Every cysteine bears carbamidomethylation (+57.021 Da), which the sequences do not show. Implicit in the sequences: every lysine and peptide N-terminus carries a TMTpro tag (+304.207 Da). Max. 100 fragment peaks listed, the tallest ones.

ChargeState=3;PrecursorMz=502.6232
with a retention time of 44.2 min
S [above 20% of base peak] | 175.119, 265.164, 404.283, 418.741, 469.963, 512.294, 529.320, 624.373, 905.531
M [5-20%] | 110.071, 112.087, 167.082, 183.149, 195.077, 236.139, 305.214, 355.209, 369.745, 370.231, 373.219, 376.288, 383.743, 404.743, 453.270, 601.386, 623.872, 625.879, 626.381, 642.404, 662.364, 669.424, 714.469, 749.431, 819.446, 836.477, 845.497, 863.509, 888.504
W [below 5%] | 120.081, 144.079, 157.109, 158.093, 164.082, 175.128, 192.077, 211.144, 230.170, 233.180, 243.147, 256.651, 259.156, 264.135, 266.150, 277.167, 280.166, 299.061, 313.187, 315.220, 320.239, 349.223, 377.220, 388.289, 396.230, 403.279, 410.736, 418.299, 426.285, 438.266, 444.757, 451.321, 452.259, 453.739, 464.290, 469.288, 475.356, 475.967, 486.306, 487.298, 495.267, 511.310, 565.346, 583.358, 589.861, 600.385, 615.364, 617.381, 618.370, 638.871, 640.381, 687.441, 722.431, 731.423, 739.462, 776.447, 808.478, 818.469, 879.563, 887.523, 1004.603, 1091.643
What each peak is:
y1 175.119
y4 529.320
y4^2 265.164
y5 642.404
y6 739.462
y6^2 370.231
b1 404.283
y1-H2O 157.109
y1-NH3 158.093
y4-H2O 511.310
y4-NH3 512.294
y4-NH3^2 256.651
y6-NH3 722.431
y7-H3PO4 808.478
y7-H3PO4^2 404.743
y8-H3PO4 905.531
y8-H3PO4^2 453.270
y9-H3PO4 1004.603
b4-H3PO4 669.424
b6-H3PO4 879.563
b9-H3PO4^2 617.381
a1 376.288
a2 475.356
parent-H3PO4^3 469.963
PL-CO internal 183.149
PL internal 211.144
PTR internal 355.209
PLPTR internal 565.346
Imm-R-NH3 112.087
whole tag 305.214
Top hit: VVPS[Phospho]PLPTRR
Posterior probability: 0.99
Calculated mass: 1504.8452 Da
Intensity explained: 54%
Bond coverage: 5 of 9
Peptide ends: one end was not made by the enzyme

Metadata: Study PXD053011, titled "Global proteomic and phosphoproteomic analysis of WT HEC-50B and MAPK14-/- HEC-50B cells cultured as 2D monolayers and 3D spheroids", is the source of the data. Organism of origin: Homo sapiens. The sample: strain: HEC-50B; material: cells; time: 12 days culture; extract: phosphopeptides (Fe-NTA enrichment); mixed conditions: wild type and MAPK14 knockout, 2D monolayer and 3D spheroid; fraction: 4. The proteins were cleaved with trypsin. Measured on Orbitrap Exploris 480 (HCD).